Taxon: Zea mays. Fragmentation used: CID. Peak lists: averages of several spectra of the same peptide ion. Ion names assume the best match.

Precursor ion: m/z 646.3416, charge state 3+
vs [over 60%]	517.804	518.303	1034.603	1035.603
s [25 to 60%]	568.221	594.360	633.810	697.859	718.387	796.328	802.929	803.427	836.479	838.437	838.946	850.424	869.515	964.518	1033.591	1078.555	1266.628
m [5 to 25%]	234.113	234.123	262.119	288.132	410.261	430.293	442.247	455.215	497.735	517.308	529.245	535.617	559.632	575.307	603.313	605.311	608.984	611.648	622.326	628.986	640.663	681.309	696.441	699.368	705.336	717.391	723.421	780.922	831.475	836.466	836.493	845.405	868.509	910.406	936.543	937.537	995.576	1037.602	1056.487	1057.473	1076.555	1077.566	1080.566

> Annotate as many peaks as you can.
y5 568.221 | y6 681.309 | y7 796.328 | y8²⁺ 455.215 | y9 1056.487 | y11 1266.628 | y11²⁺ 633.810 | y12²⁺ 697.859 | y14²⁺ 802.929 | y14³⁺ 535.617 | y15²⁺ 838.437 | b2 262.119 | b15-H2O²⁺ 838.946 | a2 234.123 | parent-NH3³⁺ 640.663 | int PLKPLF 696.441 | y14²⁺ M+1 803.427 | y9 M+1 1057.473

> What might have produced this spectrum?
NFAPLKPLFLDLHMGSH (99%)